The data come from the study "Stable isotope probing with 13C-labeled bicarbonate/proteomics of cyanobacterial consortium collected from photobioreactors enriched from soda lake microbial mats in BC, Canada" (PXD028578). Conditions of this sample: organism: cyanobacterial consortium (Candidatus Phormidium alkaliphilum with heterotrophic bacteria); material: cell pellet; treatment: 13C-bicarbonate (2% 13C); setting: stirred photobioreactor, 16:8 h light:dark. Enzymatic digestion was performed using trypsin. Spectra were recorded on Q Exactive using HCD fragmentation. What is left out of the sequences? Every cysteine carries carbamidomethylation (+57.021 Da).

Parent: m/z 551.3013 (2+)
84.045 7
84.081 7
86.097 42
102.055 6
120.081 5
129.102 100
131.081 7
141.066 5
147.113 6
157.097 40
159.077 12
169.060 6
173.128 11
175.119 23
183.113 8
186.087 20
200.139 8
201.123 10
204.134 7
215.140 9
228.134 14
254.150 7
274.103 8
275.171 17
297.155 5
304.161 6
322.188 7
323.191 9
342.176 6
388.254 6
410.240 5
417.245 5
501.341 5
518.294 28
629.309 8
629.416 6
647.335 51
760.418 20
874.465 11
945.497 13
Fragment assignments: 175.119 -> y1 +R, 304.161 -> y2 +E, 417.245 -> y3 +L, 518.294 -> y4 +T, 647.335 -> y5 +E, 760.418 -> y6 +I, 874.465 -> y7 +N, 945.497 -> y8 +A, 157.097 -> b2 +GV, 228.134 -> b3 +A, 342.176 -> b4 +N, 129.102 -> a2, 200.139 -> a3, 186.087 -> int(AN), 215.140 -> int(TL), 84.045 -> Imm-E-H2O, 86.097 -> Imm-L/I, 102.055 -> Imm-E
Possible peptides:
* GVANIETLER (near certain)
Modified residues: none | Molecular formula: C46H80N14O17 | Theoretical neutral mass: 1100.5826 Da | Precursor error: +5.0 ppm | Bonds covered: 8 of 9 | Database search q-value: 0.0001 | Measured neutral mass: 1100.588 Da